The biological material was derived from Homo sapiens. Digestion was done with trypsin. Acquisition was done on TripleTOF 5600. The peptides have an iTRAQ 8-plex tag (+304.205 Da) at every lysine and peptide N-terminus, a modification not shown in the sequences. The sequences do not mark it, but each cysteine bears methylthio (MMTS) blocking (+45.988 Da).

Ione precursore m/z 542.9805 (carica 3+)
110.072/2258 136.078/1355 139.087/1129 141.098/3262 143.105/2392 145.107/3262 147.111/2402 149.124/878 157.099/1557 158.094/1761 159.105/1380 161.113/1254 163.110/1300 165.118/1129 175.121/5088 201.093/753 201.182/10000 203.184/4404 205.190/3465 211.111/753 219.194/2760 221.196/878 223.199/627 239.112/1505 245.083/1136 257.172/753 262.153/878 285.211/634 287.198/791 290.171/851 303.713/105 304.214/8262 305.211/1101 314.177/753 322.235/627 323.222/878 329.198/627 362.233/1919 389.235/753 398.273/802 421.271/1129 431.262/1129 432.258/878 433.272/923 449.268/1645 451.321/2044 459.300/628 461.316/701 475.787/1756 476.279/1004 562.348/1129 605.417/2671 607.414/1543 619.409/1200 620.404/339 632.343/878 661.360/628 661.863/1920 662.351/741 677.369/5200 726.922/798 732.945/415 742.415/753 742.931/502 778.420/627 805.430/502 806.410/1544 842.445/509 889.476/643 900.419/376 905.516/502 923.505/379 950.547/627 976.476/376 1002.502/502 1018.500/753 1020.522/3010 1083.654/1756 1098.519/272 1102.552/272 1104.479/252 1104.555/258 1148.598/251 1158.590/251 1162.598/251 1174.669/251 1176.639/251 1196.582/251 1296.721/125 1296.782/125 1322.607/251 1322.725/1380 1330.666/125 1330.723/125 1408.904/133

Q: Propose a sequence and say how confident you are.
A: GSIDEVDKR - firm

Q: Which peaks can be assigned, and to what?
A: 304.214 -> y2²⁺; 677.369 -> b4; 175.121 -> y1; 1020.522 -> b7; 362.233 -> b1; 158.094 -> y1-NH3; 475.787 -> y5²⁺; 449.268 -> b2; 806.410 -> b5; 607.414 -> y2; 421.271 -> a2; 431.262 -> b2-H2O; 562.348 -> b3; 305.211 -> cleaved tag; 726.922 -> b8²⁺; 778.420 -> a5; 950.547 -> y5; 1002.502 -> b7-H2O

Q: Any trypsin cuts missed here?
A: 1 left uncut: after K8.